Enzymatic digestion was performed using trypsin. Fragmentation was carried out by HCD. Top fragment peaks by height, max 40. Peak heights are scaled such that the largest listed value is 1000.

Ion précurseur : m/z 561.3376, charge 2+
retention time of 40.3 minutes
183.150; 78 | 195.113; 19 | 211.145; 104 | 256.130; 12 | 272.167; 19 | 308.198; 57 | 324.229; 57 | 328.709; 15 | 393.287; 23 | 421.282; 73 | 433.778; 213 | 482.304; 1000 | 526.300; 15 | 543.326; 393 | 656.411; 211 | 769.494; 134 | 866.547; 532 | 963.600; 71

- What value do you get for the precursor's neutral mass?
  Computed: 1120.661 Da. Method: (m/z − 1.00728) × 2.

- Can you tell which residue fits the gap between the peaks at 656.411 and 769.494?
  The step is 113.083; leucine or isoleucine (L/I) has residue mass 113.084 and matches it.

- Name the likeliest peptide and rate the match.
  SAPPILPISAR [secure, 99%]

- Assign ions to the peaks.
  y5 at 543.326, y5++ at 272.167, y6 at 656.411, y6++ at 328.709, y7 at 769.494, y8 at 866.547, y8++ at 433.778, y9 at 963.600, y9++ at 482.304, b3 at 256.130, y5-NH3 at 526.300, int PI-CO at 183.150, int PP at 195.113, int PI at 211.145, int PPI at 308.198, int PIL at 324.229, int PPIL at 421.282

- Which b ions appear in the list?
  b3.

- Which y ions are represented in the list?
  y5, y6, y7, y8 and y9.

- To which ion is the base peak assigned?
  The signal at m/z 482.304 corresponds to y9++, namely the last 9 residues (PPILPISAR), charge 2+.

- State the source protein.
  C-type cytochrome, putative (CT2026, Q8KAX5), residues 66 to 76.